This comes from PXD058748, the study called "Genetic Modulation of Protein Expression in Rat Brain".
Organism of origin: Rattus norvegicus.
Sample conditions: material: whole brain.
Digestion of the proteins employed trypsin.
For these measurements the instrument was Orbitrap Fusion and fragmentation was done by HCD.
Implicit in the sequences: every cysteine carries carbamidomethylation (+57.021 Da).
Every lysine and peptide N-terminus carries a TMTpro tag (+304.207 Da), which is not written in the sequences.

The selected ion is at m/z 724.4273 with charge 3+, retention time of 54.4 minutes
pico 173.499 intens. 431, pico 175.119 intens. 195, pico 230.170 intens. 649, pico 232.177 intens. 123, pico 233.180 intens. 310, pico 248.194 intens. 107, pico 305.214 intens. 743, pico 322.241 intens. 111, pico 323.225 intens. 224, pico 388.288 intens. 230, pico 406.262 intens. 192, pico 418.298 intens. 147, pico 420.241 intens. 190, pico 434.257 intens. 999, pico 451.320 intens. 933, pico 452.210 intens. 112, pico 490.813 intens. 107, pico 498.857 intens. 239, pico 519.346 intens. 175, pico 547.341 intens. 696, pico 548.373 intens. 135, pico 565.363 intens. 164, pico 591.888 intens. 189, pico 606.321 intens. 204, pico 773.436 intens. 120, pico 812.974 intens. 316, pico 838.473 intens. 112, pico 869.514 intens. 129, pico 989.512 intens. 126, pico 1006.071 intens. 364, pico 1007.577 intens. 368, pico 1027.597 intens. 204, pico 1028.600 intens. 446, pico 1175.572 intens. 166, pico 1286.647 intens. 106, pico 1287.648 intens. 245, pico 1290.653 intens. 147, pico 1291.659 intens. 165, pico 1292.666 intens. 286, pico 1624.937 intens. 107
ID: ELPETDADLKK (99%)
Theoretical neutral mass: 2170.2667 Da | Precursor error: -3.0 ppm | Matched intensity: 47% | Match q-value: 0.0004 | Neutral mass: 2170.260 Da | Stretches of unproven order: P3-E4, T5-D6, A7-D8, L9-K10
Assignments: {"451.320": "y1+", "498.857": "y3++", "591.888": "y5++", "1624.937": "y9+", "812.974": "y9++", "869.514": "y10++", "434.257": "b1+", "547.341": "b2+", "773.436": "b4+", "989.512": "b6+", "1175.572": "b8+", "406.262": "a1+", "519.346": "a2+", "305.214": "tag ion"}